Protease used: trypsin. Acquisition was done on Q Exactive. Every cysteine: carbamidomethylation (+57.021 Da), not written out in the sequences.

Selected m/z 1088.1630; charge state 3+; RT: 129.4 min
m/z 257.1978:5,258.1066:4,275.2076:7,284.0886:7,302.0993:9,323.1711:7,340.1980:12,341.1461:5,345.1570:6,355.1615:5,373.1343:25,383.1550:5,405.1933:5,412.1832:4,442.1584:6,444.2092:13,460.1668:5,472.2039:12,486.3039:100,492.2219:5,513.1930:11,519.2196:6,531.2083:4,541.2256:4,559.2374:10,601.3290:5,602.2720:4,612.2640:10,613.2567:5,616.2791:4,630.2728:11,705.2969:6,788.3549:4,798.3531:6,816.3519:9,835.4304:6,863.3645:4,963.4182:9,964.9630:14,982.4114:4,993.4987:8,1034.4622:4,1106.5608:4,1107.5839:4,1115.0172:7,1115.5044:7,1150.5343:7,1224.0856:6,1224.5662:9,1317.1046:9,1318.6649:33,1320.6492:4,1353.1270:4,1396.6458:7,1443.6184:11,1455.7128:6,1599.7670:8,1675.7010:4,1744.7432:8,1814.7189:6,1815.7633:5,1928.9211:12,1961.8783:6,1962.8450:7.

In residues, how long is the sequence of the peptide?
Length: 31 residues.

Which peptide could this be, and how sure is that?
{"AEGDVSAWFAGQDPTMGSHPDISASFDPNKK": 0.99}

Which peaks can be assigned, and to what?
257.1978 = y2-H2O | 258.1066 = b3 | 275.2076 = y2 | 284.0886 = EGD-H2O internal | 302.0993 = EGD internal | 340.1980 = PNK internal | 341.1461 = QDP internal | 345.1570 = SAW internal | 373.1343 = b4 | 405.1933 = AWF internal | 444.2092 = a5 | 472.2039 = b5 | 486.3039 = y4 | 492.2219 = SAWF internal | 541.2256 = b6-H2O | 559.2374 = b6 | 601.3290 = y5 | 612.2640 = b7-H2O | 630.2728 = b7 | 788.3549 = a8 | 816.3519 = b8 | 835.4304 = y7 | 963.4182 = b9 | 964.9630 = y18++ | 993.4987 = y9 | 1034.4622 = b10 | 1115.0172 = y21++ | 1150.5343 = y22++ | 1317.1046 = y24++ | 1318.6649 = y12 | 1455.7128 = y13 | 1599.7670 = y15 | 1928.9211 = y18